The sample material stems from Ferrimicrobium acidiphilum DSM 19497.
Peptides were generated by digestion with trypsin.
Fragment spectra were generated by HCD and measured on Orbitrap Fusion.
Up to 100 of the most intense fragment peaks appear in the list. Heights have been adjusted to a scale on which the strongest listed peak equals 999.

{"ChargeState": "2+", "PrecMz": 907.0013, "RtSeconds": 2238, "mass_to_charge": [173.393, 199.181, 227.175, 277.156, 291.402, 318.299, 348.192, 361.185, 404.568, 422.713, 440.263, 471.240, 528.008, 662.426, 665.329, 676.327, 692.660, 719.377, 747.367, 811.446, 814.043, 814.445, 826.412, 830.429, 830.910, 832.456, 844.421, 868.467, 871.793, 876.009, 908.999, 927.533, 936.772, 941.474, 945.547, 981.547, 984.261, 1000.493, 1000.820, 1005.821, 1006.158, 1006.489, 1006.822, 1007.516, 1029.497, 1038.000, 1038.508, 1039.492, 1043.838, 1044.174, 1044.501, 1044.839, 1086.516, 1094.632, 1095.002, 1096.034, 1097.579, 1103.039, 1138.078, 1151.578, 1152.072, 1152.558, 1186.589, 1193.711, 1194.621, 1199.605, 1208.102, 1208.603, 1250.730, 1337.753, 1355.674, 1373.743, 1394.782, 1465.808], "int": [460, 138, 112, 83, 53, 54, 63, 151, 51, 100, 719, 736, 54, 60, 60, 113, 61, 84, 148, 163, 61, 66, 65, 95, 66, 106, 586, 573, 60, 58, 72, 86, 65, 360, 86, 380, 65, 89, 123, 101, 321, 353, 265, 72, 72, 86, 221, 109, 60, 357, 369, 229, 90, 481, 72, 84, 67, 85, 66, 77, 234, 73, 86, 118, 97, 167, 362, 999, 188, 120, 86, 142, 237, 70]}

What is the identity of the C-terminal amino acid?
Arginine, symbol R.

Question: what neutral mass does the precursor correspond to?
From (m/z − 1.00728) × 2 we get 1811.988 Da.

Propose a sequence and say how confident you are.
{"YLAAGSGVLLGGSAGVPPAR": "99%"}

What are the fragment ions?
277.156 b(2); 348.192 b(3); 440.263 y(4); 719.377 b(8); 811.446 y(9); 814.445 b(9)-18; 832.456 b(9); 868.467 y(10); 927.533 b(10)-18; 945.547 b(10); 981.547 y(11); 1094.632 y(12); 1193.711 y(13); 1250.730 y(14); 1337.753 y(15); 1373.743 b(16); 1394.782 y(16); 1465.808 y(17)

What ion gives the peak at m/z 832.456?
You are looking at b(9) at m/z 832.456, which corresponds to the first 9 residues (YLAAGSGVL), charge 1+.

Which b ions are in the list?
b2, b3, b8, b9, b10 and b16.

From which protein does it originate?
Alanine dehydrogenase 1 (ald, A0A0D8FYF4), residues 148 to 167.